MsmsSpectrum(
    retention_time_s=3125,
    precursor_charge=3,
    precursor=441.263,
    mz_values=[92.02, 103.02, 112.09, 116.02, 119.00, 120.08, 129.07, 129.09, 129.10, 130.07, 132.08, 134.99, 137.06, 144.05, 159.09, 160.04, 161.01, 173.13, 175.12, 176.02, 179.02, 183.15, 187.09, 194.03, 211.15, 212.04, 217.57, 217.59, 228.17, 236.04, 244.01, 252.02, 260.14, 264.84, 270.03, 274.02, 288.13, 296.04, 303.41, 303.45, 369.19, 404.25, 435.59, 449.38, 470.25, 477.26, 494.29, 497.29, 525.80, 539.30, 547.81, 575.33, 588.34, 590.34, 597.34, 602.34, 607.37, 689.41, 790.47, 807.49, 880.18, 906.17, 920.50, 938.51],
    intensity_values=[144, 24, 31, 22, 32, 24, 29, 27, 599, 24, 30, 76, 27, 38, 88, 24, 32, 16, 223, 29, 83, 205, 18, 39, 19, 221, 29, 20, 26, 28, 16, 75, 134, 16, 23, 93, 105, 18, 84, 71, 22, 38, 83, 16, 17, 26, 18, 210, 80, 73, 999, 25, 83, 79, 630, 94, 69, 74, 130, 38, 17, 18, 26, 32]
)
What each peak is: 112.09 is imm(R-NH3), 159.09 is imm(W), 175.12 is y1, 211.15 is b2-NH3, 228.17 is b2, 260.14 is int. TW-CO, 288.13 is int. TW, 404.25 is y6^2+, 435.59 is p-NH3^3+, 477.26 is y3-NH3, 494.29 is y3, 497.29 is y7^2+, 547.81 is y8^2+, 588.34 is y9-H2O^2+, 590.34 is y4-NH3, 597.34 is y9^2+, 607.37 is y4, 689.41 is y5-NH3, 790.47 is y6-NH3, 807.49 is y6
Hits: {"KVTWTVLYRR": "secure"}
Modified residues: none
Chemical formula: C62H100N18O14
Calculated mass: 1320.7666 Da
Share of listed intensity explained: 54%
Source protein: Large ribosomal subunit protein eL24 (Dvir\GJ18129, B4M8I6)

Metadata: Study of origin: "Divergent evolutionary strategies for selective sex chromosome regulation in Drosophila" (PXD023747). Source organism: Drosophila virilis. Recorded for this sample: treatment: FLAG pull-down of MSL2vir-FLAG; extract: anti-FLAG affinity purification, on-bead tryptic digest. Enzymatic digestion was performed using trypsin. These are HCD spectra acquired on Q Exactive HF.